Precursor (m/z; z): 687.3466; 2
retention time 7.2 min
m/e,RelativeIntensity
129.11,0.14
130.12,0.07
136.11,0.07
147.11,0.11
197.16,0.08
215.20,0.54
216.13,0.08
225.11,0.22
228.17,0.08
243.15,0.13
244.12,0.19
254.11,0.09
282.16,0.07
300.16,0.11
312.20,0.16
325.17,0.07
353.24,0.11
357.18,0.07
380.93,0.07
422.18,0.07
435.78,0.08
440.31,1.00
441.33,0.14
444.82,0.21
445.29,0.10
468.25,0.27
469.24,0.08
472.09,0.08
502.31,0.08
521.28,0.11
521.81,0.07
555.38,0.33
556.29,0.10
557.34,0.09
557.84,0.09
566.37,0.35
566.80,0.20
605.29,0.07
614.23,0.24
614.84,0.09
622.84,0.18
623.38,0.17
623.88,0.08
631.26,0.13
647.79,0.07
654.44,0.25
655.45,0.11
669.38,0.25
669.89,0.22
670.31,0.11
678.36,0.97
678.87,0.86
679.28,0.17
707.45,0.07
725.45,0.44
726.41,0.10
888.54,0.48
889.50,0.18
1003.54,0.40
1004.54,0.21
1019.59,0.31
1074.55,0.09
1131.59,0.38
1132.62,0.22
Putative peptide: ELGADYAVDHRK
Probability correct: 0.99
Formula: C59H92N18O20
Matched intensity: 65%
Cleavages seen: 10 of 11
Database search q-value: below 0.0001
Neutral mass: 1372.679 Da
Order taken from the database: H10-R11
Interpreted peaks:
y1+ 147.11
y3+ 440.31
y4+ 555.38
y5+ 654.44
y6+ 725.45
y7+ 888.54
y7++ 444.82
y8+ 1003.54
y8++ 502.31
y9+ 1074.55
y10+ 1131.59
y10++ 566.37
y11++ 622.84
b2+ 243.15
b3+ 300.16
y1-H2O+ 129.11
y3-H2O+ 422.18
y6-H2O+ 707.45
b2-H2O+ 225.11
b3-H2O+ 282.16
b4-H2O+ 353.24
b5-H2O+ 468.25
b6-H2O+ 631.26
a2+ 215.20
parent-H2O++ 678.36
imm(Y) 136.11
y3+ M+1 441.33
b5-H2O+ M+1 469.24
y4+ M+1 556.29
y5+ M+1 655.45
y6+ M+1 726.41
y7+ M+1 889.50
y8+ M+1 1004.54
y10+ M+1 1132.62

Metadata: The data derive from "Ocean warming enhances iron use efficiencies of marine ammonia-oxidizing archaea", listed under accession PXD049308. Species: Nitrosopumilus maritimus SCM1. Protease: trypsin. These spectra were measured on Orbitrap Fusion. Fragment masses are of low resolution, good to about 0.5 m/z.